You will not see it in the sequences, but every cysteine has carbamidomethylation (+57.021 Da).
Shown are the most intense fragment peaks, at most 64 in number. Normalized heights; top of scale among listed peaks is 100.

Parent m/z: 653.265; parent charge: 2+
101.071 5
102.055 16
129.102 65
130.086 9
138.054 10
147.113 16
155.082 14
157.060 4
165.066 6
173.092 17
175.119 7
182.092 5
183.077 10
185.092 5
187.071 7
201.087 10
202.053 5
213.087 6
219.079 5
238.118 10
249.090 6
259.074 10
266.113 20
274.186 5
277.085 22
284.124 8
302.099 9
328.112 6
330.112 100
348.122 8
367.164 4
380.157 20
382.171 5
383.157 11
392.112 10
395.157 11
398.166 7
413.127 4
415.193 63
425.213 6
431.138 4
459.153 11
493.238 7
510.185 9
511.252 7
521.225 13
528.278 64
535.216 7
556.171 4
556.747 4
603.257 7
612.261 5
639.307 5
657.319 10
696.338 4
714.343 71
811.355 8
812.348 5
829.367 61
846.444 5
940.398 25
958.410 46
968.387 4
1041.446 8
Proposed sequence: EAM[+15.9949]EDGEID[-18.0106]GNK, probable, 85%
Modified residues: oxidation on M3 and dehydration on D9; Chemical formula: C51H80N14O24S; Calculated monoisotopic mass: 1304.5191 Da; Explained intensity: 76%; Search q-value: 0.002; Protein: Nucleolin (NCL, P19338); Protein positions: 628-639
Peak assignments: 102.055 [a1] | 129.102 [y1-H2O] | 130.086 [y1-NH3] | 147.113 [y1] | 173.092 [a2] | 183.077 [b2-H2O] | 187.071 [int. GE] | 201.087 [b2] | 219.079 [int. AM[+15.9949]] | 249.090 [int. M[+15.9949]E-CO] | 259.074 [int. M[+15.9949]E-H2O] | 277.085 [int. M[+15.9949]E] | 284.124 [b3-CH4SO] | 302.099 [int. EDG] | 330.112 [b3-H2O] | 348.122 [b3] | 382.171 [int. ID[-18.0106]GN] | 392.112 [int. M[+15.9949]ED] | 398.166 [y4-NH3] | 415.193 [y4] | 431.138 [int. EDGE] | 459.153 [b4-H2O] | 511.252 [y5-NH3] | 528.278 [y5] | 639.307 [y6-H2O] | 657.319 [y6] | 714.343 [y7] | 811.355 [y8-H2O] | 812.348 [y8-NH3] | 829.367 [y8] | 940.398 [y9-H2O] | 958.410 [y9] | 1041.446 [y10-CH4SO]

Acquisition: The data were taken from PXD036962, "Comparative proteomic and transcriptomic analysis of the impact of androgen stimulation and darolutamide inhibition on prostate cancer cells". Material from Homo sapiens was analysed. Sample details: strain: VCaP; material: prostate cancer cell line. For digestion, trypsin was used. The measurements used Q Exactive Plus as the mass spectrometer and HCD for fragmentation.